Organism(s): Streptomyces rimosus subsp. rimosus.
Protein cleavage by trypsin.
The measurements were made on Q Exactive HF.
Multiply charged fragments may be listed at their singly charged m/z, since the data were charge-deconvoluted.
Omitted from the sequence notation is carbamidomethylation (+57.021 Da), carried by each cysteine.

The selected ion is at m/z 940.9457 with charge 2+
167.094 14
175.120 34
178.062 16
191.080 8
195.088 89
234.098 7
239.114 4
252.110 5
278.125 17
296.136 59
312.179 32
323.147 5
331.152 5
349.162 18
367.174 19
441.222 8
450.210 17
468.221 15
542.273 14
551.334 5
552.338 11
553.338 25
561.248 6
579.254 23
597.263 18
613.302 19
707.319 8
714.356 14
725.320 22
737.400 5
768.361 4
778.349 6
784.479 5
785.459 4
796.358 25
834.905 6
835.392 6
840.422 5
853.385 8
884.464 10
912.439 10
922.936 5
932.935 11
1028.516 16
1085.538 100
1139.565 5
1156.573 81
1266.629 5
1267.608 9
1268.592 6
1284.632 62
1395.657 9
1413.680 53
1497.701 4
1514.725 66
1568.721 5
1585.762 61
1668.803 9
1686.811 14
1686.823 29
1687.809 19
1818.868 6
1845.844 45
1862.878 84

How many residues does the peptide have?
The peptide has 19 residues.

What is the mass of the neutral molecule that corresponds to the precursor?
1879.877 Da, found by subtracting 1.00728 from the m/z and multiplying the difference by 2.

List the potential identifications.
1. GHTATEQAGSGGLTATEHR - 99%

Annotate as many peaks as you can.
a2	167.09
y1	175.12
b2	195.09
internal HT	239.11
b3-H2O	278.13
b3	296.14
y2	312.18
b4-H2O	349.16
b4	367.17
y3	441.22
b5-H2O	450.21
b5	468.22
y4	542.27
b6-H2O	579.25
b6	597.26
y5	613.30
b7-H2O	707.32
y6	714.36
b7	725.32
a8	768.36
b8-H2O	778.35
b8	796.36
y17-H2O²⁺	834.91
y17-NH3²⁺	835.39
b9	853.39
y8	884.46
y18²⁺	912.44
y10	1028.52
y11	1085.54
y12	1156.57
y13-H2O	1266.63
y13-NH3	1267.61
b14	1268.59
y13	1284.63
y14-H2O	1395.66
y14	1413.68
y15-NH3	1497.70
y15	1514.73
y16	1585.76
y17-H2O	1668.80
y17	1686.81
y17 13C	1687.81